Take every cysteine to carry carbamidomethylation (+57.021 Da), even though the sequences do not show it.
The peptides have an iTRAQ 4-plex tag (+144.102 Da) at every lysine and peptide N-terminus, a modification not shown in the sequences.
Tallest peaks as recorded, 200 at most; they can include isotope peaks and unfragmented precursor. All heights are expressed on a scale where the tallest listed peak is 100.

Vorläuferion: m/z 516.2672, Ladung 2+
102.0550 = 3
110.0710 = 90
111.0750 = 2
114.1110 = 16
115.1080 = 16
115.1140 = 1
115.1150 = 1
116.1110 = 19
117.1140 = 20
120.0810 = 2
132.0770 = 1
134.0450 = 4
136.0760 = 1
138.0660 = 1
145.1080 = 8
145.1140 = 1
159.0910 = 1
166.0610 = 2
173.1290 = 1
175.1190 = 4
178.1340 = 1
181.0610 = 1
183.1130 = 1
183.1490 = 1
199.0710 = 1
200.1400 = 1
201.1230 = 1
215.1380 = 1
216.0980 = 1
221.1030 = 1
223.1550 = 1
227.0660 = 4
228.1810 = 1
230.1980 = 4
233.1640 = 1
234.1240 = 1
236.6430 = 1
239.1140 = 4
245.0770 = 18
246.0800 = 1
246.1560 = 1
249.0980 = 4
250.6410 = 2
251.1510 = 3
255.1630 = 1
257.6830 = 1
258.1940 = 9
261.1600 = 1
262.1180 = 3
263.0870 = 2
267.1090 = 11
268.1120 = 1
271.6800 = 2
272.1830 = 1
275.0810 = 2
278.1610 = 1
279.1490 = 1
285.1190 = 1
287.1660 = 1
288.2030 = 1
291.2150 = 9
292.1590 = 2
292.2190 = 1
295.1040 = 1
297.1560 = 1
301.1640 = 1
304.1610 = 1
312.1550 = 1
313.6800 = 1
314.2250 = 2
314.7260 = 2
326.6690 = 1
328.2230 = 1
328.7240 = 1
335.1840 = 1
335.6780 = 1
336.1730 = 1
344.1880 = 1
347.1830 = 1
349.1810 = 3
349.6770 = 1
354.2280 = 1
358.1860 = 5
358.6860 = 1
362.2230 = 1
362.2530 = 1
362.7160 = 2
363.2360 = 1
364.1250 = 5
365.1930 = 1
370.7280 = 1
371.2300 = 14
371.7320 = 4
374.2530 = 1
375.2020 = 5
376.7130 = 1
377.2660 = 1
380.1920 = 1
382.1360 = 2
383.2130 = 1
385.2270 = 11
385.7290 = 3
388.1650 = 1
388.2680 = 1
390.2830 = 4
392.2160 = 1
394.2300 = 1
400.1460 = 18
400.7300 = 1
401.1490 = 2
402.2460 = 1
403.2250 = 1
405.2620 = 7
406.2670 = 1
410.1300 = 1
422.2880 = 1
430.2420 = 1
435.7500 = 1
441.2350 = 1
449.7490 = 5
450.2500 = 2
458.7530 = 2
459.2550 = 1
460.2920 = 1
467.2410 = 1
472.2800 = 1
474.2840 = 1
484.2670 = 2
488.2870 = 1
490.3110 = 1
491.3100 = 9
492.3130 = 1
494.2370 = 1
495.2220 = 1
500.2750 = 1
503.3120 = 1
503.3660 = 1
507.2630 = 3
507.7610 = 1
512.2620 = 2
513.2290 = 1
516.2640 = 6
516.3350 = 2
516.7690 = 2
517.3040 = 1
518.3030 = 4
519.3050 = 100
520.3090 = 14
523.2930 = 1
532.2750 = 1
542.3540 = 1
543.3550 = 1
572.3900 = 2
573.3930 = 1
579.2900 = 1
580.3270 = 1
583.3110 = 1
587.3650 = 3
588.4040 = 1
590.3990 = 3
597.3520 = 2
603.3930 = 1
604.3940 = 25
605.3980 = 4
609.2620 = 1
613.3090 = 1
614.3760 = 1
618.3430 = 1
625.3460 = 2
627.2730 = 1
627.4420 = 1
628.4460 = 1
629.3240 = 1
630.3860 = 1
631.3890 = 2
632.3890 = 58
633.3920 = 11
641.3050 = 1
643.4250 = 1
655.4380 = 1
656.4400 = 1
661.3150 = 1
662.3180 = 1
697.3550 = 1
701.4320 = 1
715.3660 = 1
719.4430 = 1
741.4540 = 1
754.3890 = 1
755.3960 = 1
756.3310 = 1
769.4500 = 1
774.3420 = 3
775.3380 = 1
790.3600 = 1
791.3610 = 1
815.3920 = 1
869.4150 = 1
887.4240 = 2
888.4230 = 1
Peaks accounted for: Imm-E = 102.0550, Imm-H = 110.0710, Imm-H iso1 = 111.0750, reporter ion = 114.1110, reporter ion = 115.1080, reporter ion = 115.1140, reporter ion = 115.1150, reporter ion = 116.1110, reporter ion = 117.1140, Imm-F = 120.0810, y1 = 134.0450, whole tag = 145.1080, internal-IH-CO = 223.1550, a1 = 230.1980, internal-FN-CO = 234.1240, internal-HE-CO = 239.1140, y2-H2O = 245.0770, y2-H2O iso1 = 246.0800, internal-HE-H2O = 249.0980, internal-IH = 251.1510, b1 = 258.1940, internal-FN = 262.1180, y2 = 263.0870, internal-HE = 267.1090, internal-HE iso1 = 268.1120, internal-NIH = 365.1930, internal-FNI = 375.2020, b5-NH3++ = 376.7130, a2 = 377.2660, internal-IHE = 380.1920, y3-H2O = 382.1360, b5++ = 385.2270, b5++ iso1 = 385.7290, y3 = 400.1460, y3 iso1 = 401.1490, b2 = 405.2620, b2 iso1 = 406.2670, b6-NH3++ = 441.2350, b6++ = 449.7490, b6++ iso1 = 450.2500, a3 = 491.3100, a3 iso1 = 492.3130, internal-NIHE = 494.2370, y4-H2O = 495.2220, precursor-H2O++ = 507.2630, precursor-H2O++ iso1 = 507.7610, internal-FNIH = 512.2620, y4 = 513.2290, precursor++ = 516.2640, precursor++ iso1 = 516.7690, b3 = 519.3050, b3 iso1 = 520.3090, a4 = 604.3940, a4 iso1 = 605.3980, y5-H2O = 609.2620, b4-H2O = 614.3760, y5 = 627.2730, b4 = 632.3890, b4 iso1 = 633.3920, a5 = 741.4540, y6-H2O = 756.3310, b5 = 769.4500, y6 = 774.3420
Peptide candidates:
#1 LFNIHED - almost certain
Chemical formula: C44[13C]3H70N11[15N]O14; Monoisotopic mass: 1030.5205 Da; Error: -0.7 ppm; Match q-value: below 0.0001

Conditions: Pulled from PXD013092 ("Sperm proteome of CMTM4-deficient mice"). The sample is from Mus musculus. The sample: material: sperm; itraq mix: Cmtm4 knockout and wild type. Proteolysis: trypsin. Analysis was carried out on Q Exactive.